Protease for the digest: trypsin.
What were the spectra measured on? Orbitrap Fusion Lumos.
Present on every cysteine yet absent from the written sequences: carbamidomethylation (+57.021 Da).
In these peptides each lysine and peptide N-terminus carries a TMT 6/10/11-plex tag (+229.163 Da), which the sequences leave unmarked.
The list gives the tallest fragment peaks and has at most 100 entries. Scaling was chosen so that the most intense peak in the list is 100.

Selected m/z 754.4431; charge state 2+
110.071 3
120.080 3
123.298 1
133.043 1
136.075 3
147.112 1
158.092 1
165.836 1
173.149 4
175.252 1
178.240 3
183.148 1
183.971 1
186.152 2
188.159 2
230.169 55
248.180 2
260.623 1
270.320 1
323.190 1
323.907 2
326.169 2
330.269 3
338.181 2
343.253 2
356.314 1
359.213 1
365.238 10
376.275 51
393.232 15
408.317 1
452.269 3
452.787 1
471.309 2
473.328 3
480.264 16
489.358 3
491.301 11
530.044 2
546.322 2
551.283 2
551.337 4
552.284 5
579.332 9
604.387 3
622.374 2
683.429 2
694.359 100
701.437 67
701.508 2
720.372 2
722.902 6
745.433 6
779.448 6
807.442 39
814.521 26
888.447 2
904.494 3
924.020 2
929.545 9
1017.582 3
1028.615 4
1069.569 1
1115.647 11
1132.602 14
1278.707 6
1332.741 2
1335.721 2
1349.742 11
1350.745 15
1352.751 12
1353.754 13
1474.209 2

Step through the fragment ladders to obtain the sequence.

The precursor, m/z 754.4431 with charge state 2+, has neutral mass 1506.872 Da.

Series: y; read from: C-terminus; start: water plus a proton (19.018):
y1 376.275: +357.257 = K(+229.16)
y2 491.301: +115.026 = D
y3 604.387: +113.086 = L/I
y4 701.437: +97.050 = P
y5 814.521: +113.084 = L/I
y6 929.545: +115.024 = D
y7 1028.615: +99.070 = V
y8 1115.647: +87.032 = S
Between the last y ion and the whole peptide (MH+): 392.23 = Y with the terminal +229.16

Series: b; read from: N-terminus; start: a proton (1.007):
b1 393.232: +392.225 = Y with the terminal +229.16
b2 480.264: +87.032 = S
b3 579.332: +99.068 = V
b4 694.359: +115.027 = D
b5 807.442: +113.083 = L/I
b6 904.494: +97.052 = P
b7 1017.582: +113.088 = L/I
b8 1132.602: +115.020 = D
From the last b ion to the whole peptide (MH+ - H2O): 357.27 = K(+229.16)

YSVDIPLDK is the matched peptide, and its calculated mass is 1506.870 Da. Telling L from I takes more than these masses.

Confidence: near certain
Interpreted peaks:
136.08 imm(Y)
230.17 whole tag
326.17 int DIP
365.24 a_1
376.28 y_1
393.23 b_1
452.27 a_2
480.26 b_2
491.30 y_2
551.34 a_3
579.33 b_3
604.39 y_3
683.43 y_4-H2O
694.36 b_4
701.44 y_4
745.43 precursor-H2O^2+
779.45 a_5
807.44 b_5
814.52 y_5
904.49 b_6
929.55 y_6
1017.58 b_7
1028.62 y_7
1115.65 y_8
1132.60 b_8